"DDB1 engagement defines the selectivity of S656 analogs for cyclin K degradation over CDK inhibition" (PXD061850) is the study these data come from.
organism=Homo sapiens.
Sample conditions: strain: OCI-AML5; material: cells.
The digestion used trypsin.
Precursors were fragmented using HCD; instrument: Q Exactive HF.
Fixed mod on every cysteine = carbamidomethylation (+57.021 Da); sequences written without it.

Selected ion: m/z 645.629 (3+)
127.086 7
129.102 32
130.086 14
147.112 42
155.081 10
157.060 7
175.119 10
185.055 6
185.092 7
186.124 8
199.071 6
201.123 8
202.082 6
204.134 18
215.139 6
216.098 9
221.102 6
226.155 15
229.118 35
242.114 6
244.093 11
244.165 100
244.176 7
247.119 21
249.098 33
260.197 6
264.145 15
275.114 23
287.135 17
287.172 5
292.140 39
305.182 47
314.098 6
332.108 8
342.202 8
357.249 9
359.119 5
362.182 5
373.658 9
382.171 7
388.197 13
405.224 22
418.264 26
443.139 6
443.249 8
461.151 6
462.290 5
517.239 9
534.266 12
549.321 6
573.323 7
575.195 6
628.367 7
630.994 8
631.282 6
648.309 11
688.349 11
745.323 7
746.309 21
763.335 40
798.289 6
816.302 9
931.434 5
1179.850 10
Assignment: (+26.02)-QHLENDPGSNEDTDIPK 80%
Observed mass: 1933.865 Da
Assignments:
| m/z | ion |
|---|---|
| 127.09 | a1 |
| 129.10 | y1-H2O |
| 130.09 | y1-NH3 |
| 147.11 | y1 |
| 155.08 | b1 |
| 201.12 | DI-CO internal |
| 202.08 | SN internal |
| 216.10 | EN-CO internal |
| 226.16 | y2-H2O |
| 229.12 | DI internal |
| 242.11 | PGS internal |
| 244.09 | EN internal |
| 244.17 | y2 |
| 264.15 | a2 |
| 275.11 | b2-NH3 |
| 292.14 | b2 |
| 314.10 | DTD-H2O internal |
| 332.11 | DTD internal |
| 357.25 | y3 |
| 359.12 | END internal |
| 373.66 | b6-NH3++ |
| 382.17 | b6++ |
| 388.20 | b3-NH3 |
| 405.22 | b3 |
| 461.15 | EDTD internal |
| 517.24 | b4-NH3 |
| 534.27 | b4 |
| 573.32 | y5 |
| 631.28 | b5-NH3 |
| 648.31 | b5 |
| 688.35 | y6 |
| 745.32 | b6-H2O |
| 746.31 | b6-NH3 |
| 763.34 | b6 |
| 931.43 | y8 |